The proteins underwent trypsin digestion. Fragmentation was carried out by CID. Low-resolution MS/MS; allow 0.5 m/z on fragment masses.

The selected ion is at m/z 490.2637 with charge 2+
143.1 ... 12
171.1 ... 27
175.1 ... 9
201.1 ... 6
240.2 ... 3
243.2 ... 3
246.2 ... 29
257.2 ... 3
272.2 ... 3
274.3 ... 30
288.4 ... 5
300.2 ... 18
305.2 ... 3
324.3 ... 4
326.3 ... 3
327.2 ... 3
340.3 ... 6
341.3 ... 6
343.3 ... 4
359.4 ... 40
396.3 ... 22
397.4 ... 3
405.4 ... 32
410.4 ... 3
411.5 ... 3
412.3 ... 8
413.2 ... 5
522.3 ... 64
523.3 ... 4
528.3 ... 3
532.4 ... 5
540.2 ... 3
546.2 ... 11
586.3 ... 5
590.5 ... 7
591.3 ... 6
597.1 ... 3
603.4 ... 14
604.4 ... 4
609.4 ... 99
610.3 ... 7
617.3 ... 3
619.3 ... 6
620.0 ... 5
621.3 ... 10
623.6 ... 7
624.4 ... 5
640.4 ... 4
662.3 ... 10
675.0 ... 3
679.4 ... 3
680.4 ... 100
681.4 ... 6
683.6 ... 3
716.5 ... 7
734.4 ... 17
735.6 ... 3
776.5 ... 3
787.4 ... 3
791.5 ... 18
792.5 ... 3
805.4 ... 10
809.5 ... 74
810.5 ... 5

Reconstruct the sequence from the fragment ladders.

Neutral precursor mass: 978.513 Da, from m/z 490.2637 at charge 2+.

Stepping through the y ions from the C-terminus, beginning from water plus a proton (19.018):
y1 175.1: +156.1 = R
y2 246.2: +71.1 = A
y3 359.4: +113.2 = L/I
y4 522.3: +162.9 = Y
y5 609.4: +87.1 = S
y6 680.4: +71.0 = A
y7 809.5: +129.1 = E
What is left from the last y ion to MH+: 170.0 = tentatively A + V, or G + L/I, order unknown

Series: b; read from: N-terminus; start: a proton (1.007):
b2 171.1: +170.1 = tentatively A + V, or G + L/I, order unknown
b3 300.2: +129.1 = E
b? 621.3: +321.1 = a stretch of undetermined residues
b? 734.4: +113.1 = L/I
b? 805.4: +71.0 = A
The last b ion falls 156.1 short of MH+ minus water, which corresponds to R

These steps get as far as <170.1>EASYLAR, leaving the gaps open. Any L could be I.

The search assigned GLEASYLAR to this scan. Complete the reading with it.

Gap 170.1 -> GL (170.106)
Calculated mass 978.513 Da; observed 978.513 Da.

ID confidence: 99%
Assignments: 680.4 [y6], 609.4 [y5], 809.5 [y7], 522.3 [y4], 359.4 [y3], 405.4 [y7^2+], 246.2 [y2], 171.1 [b2], 396.3 [y7-H2O^2+], 791.5 [y7-H2O], 300.2 [b3], 734.4 [b7], 603.4 [b6-H2O], 143.1 [a2], 662.3 [y6-H2O], 621.3 [b6], 805.4 [b8], 175.1 [y1], 610.3 [y5 13C], 716.5 [b7-H2O], 681.4 [y6 13C], 341.3 [y3-H2O], 810.5 [y7 13C], 523.3 [y4 13C], 604.4 [b6-H2O 13C], 272.2 [a3], 735.6 [b7 13C], 787.4 [b8-H2O]